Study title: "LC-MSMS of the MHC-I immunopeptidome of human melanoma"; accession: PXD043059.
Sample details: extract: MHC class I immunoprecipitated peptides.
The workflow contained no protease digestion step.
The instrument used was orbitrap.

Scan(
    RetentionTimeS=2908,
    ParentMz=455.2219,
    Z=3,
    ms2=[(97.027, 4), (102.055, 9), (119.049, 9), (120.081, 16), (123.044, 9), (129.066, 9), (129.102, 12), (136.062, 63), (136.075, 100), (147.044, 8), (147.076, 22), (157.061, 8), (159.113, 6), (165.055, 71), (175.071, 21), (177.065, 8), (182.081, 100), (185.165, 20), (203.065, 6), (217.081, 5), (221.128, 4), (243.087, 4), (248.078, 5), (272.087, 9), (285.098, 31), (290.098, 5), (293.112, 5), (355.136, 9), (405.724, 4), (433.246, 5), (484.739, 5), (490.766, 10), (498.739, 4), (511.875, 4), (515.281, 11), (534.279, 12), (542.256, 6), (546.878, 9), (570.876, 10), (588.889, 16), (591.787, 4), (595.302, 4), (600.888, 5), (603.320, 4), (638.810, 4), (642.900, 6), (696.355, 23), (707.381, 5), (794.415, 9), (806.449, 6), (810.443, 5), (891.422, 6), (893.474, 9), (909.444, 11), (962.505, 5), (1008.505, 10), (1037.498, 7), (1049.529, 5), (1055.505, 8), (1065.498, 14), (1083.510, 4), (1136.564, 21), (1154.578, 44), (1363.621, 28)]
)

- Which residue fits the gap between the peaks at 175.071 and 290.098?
  Measured gap 115.027 versus residue mass 115.027: a match to aspartate (D).

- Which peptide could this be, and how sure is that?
  SSDSSKRTFSVY
Certainty: very high, 99%

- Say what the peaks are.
  120.08 imm(F); 136.08 imm(Y); 147.08 a2; 157.06 b2-H2O; 175.07 b2; 182.08 y1; 272.09 b3-H2O; 290.10 b3; 498.74 b9²⁺; 542.26 b10²⁺; 591.79 b11²⁺; 595.30 y10²⁺; 638.81 y11²⁺; 1055.51 a10; 1065.50 b10-H2O; 1083.51 b10

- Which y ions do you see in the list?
  y1, y10 and y11.

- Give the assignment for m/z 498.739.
  Peak at m/z 498.739, assigned b9²⁺: the first 9 residues (SSDSSKRTF), charge 2+.

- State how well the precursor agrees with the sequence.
  m/z (calc) = 455.2211; error = +1.7 ppm.

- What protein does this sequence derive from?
  Vacuolar protein sorting-associated protein 51 homolog (VPS51, Q9UID3), residues 640 to 651.